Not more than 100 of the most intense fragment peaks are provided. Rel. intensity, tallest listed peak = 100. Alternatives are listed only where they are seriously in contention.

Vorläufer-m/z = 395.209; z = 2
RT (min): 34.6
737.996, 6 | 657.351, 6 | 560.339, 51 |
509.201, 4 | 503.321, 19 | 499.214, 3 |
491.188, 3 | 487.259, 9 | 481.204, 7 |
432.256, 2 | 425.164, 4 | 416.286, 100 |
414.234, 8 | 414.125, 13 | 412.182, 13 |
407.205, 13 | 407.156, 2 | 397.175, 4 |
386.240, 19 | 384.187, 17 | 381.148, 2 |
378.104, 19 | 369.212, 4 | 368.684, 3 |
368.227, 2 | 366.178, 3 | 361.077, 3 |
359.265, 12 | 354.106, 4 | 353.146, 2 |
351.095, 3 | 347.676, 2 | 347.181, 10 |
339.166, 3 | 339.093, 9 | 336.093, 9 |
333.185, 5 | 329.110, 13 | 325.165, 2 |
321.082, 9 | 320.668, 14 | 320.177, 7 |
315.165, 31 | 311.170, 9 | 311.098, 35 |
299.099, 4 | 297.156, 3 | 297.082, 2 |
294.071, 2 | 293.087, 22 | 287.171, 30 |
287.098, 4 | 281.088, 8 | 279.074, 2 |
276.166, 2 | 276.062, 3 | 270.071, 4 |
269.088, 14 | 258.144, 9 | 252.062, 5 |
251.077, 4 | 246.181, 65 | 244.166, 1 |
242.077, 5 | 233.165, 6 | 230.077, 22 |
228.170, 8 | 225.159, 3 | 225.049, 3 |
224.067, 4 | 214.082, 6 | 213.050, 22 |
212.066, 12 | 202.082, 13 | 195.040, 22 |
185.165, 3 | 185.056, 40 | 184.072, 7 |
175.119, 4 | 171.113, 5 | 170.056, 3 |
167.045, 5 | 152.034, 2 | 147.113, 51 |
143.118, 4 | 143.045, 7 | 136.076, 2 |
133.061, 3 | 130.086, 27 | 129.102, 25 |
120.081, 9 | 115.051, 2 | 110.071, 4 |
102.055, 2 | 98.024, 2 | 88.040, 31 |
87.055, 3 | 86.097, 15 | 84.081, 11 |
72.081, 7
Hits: {"DNGSGLVK": 0.99}
PTMs: none; Calculated monoisotopic mass: 788.4028 Da; Backbone bonds with an ion: 6 of 7; Observed mass: 788.403 Da; Cleavage: one end was not made by the enzyme; Residues whose order the peaks leave open: D1-N2
Peaks accounted for: y1 (147.11), y2 (246.18), y3 (359.27), y4 (416.29), y5 (503.32), y6 (560.34), b2 (230.08), b3 (287.10), y1-H2O (129.10), y1-NH3 (130.09), y2-H2O (228.17), y7-NH3 (657.35), b2-H2O (212.07), b2-NH3 (213.05), b3-H2O (269.09), b3-NH3 (270.07), b5-NH3 (414.13), a1 (88.04), a2 (202.08), internal GL-CO (143.12), internal GL (171.11), internal SGL (258.14), internal GSGL (315.17), imm V (72.08), imm K-NH3 (84.08), imm L/I (86.10), imm N (87.06)

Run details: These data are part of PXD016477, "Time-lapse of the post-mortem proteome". Sample origin: Mus musculus. Sample details: strain: CBB6F1; material: mandible (dentary); genotype: wild type; treatment: post-mortem at 21 °C; time: 24 h post-mortem. Peptides were generated by digestion with trypsin. Data acquired on Q Exactive.